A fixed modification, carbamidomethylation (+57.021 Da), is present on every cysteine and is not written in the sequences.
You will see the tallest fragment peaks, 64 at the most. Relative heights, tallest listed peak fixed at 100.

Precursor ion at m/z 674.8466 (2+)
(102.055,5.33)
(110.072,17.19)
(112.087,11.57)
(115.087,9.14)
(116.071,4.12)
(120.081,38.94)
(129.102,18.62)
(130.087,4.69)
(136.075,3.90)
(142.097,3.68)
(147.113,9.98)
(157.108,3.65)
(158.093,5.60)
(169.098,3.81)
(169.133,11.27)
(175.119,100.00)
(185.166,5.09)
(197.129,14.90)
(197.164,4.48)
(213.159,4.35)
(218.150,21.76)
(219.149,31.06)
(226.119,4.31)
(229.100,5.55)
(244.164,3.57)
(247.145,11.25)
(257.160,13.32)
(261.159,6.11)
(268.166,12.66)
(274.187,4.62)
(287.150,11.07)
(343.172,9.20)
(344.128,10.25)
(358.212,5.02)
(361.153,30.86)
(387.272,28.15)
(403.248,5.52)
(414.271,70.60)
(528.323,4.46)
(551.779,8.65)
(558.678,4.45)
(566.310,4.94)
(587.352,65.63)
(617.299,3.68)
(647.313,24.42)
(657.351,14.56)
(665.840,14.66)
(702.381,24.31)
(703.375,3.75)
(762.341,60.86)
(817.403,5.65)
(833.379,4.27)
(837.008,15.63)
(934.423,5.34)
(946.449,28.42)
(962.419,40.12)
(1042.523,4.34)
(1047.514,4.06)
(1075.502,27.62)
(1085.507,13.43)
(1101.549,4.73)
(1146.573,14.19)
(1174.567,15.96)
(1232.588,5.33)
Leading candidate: VFREDDAELVR - almost certain
Elemental formula: C58H93N17O20
Error: +0.3 ppm
Backbone bonds with an ion: 9 of 10
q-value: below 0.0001
From protein: S-adenosyl-L-methionine: L-methionine S-methyltransferase (MXAN_1123, Q1DD90)
Precursor neutral mass: 1347.679 Da
Order not fixed by the main ion series: V1-F2
Peak assignments: 175.119 (y1) | 587.352 (y5) | 762.341 (b6) | 962.419 (b8) | 120.081 (imm F) | 219.149 (a2) | 946.449 (y8) | 387.272 (y3) | 1075.502 (b9) | 647.313 (b5) | 702.381 (y6) | 1174.567 (b10) | 665.840 (p-H2O++) | 1146.573 (a10) | 1085.507 (y9-NH3) | 257.160 (y2-NH3) | 112.087 (imm R-NH3) | 247.145 (b2) | 551.779 (y9++) | 817.403 (y7) | 158.093 (y1-NH3) | 403.248 (b3) | 934.423 (a8) | 102.055 (imm E) | 1232.588 (y10-NH3) | 185.166 (internal LV-CO) | 274.187 (y2) | 213.159 (internal LV) | 833.379 (b7) | 1047.514 (a9) | 157.108 (y1-H2O)

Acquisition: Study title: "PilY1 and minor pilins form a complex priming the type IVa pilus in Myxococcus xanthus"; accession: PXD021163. Sample origin: Myxococcus xanthus DK 1622. The sample: strain: DK1622 derivative. Proteins were digested with trypsin. Mass spectrometer: Q Exactive.